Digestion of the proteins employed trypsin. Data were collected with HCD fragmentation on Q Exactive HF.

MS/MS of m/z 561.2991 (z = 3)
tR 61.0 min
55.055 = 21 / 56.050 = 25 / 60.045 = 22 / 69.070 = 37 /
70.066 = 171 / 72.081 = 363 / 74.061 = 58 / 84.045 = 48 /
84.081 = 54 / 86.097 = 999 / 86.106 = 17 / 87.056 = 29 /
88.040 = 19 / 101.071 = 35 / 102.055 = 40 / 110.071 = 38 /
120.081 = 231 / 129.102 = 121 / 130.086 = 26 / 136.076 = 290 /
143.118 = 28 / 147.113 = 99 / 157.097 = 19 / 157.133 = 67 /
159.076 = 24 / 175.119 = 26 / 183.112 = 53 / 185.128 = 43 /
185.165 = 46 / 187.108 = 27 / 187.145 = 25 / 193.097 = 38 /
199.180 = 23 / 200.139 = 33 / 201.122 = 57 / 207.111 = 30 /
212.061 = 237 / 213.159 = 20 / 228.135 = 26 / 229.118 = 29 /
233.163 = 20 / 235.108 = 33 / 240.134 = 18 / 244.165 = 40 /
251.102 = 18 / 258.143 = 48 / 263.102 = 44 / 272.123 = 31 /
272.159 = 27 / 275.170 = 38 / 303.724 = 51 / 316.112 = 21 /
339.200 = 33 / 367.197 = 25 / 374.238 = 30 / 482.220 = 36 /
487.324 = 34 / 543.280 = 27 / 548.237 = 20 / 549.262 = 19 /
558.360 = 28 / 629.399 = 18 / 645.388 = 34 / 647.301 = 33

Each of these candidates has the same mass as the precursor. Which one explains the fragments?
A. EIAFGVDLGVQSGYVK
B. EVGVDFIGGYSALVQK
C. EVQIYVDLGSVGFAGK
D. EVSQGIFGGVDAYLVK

EVGVDFIGGYSALVQK, option B. Count the b and y ions that match: 2 for A, 10 for B, 5 for C and 3 for D.

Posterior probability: 0.99
Fragment annotation: S immonium at 60.045, V immonium at 72.081, y1++ at 74.061, E-H2O immonium at 84.045, K-NH3 immonium at 84.081, L/I immonium at 86.097, D immonium at 88.040, Q immonium at 101.071, a1+ at 102.055, F immonium at 120.081, y1-H2O+ at 129.102, y1-NH3+ at 130.086, Y immonium at 136.076, y1+ at 147.113, int(VG) at 157.097, int(AL-CO) at 157.133, int(SA) at 159.076, int(AL) at 185.128, int(LV-CO) at 185.165, int(VQ-CO) at 200.139, a2+ at 201.122, int(LV) at 213.159, int(VQ) at 228.135, b2+ at 229.118, int(DF-CO) at 235.108, y4++ at 244.165, int(YS) at 251.102, a3+ at 258.143, int(DF) at 263.102, int(GVD) at 272.123, int(SAL) at 272.159, y2+ at 275.170, b4-H2O+ at 367.197, y3+ at 374.238, b5-H2O+ at 482.220, y4+ at 487.324, y5+ at 558.360, y6+ at 645.388, b6+ at 647.301